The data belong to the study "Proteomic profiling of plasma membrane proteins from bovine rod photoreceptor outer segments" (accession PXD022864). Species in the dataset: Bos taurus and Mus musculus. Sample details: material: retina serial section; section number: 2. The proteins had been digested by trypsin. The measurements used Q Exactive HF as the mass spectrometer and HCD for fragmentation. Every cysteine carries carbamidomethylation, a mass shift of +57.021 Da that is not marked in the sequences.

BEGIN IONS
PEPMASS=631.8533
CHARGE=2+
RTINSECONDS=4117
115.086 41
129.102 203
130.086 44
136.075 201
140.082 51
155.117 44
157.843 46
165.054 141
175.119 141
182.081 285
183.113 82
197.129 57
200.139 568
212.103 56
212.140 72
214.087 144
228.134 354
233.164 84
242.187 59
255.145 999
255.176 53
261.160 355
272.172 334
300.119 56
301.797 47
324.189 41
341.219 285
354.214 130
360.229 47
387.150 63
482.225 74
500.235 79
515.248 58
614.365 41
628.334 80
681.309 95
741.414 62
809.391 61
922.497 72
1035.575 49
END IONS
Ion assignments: a2 200.14; b2 228.13; y1 182.08; b3 341.22; immonium Y 136.08; y6 681.31; int PDSSL 500.24; y8 922.50; int PDSS 387.15; int PDS 300.12; y9 1035.58; b3-NH3 324.19
Peptide candidates:
1) NLILKPDSSLY (prob. 99%)
Elemental formula: C58H95N13O18
Mass error: +0.2 ppm
Explained intensity: 37%
Bonds covered: 4 of 10
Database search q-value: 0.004
Protein match: Regulator of G-protein signaling 9 (Rgs9, O54828)
Observed mass: 1261.692 Da
Residues the ladder does not order: N1-L2, L4-K5, P6-L10